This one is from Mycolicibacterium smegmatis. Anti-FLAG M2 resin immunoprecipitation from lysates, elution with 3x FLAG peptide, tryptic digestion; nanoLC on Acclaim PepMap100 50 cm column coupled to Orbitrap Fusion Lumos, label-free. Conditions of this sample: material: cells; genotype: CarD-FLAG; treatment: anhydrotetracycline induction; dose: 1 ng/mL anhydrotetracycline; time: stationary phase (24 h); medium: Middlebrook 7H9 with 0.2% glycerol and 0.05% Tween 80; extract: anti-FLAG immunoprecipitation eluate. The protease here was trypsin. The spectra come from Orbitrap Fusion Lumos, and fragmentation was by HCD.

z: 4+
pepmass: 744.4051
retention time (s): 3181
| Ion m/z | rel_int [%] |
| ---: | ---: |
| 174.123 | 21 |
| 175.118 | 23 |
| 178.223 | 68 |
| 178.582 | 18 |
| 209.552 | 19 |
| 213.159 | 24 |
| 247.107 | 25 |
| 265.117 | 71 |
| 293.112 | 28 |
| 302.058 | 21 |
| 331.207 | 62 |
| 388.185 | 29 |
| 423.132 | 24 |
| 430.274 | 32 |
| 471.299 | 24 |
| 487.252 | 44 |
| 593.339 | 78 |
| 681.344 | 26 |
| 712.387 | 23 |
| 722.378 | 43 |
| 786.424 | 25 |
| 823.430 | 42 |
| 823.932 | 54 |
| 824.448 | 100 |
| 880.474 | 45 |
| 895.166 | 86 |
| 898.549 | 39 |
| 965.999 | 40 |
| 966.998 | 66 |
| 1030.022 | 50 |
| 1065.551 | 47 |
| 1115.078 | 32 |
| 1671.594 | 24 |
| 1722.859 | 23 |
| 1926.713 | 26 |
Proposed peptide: EYLVLKVAQGDLTVRVPADNAEYVGVR (fairly confident)
Error: -0.4 ppm
Protein match: RNA polymerase-binding transcription factor CarD (carD, A0R561)
Measured neutral mass: 2973.591 Da
Order taken from the database: E1-Y2, L3-L5, G10-L12, T13-A21, G25-V26
Ion assignments: 175.118 (y1) | 331.207 (y3) | 430.274 (y4) | 593.339 (y5) | 722.378 (y6) | 823.430 (y15^2+) | 965.999 (y18^2+) | 1030.022 (y19^2+) | 1065.551 (y20^2+) | 1115.078 (y21^2+) | 786.424 (y22^3+) | 293.112 (b2) | 388.185 (b3-H2O) | 487.252 (b4-H2O) | 898.549 (b8-H2O) | 265.117 (a2) | 213.159 (internal LV) | 823.932 (y15^2+ iso1)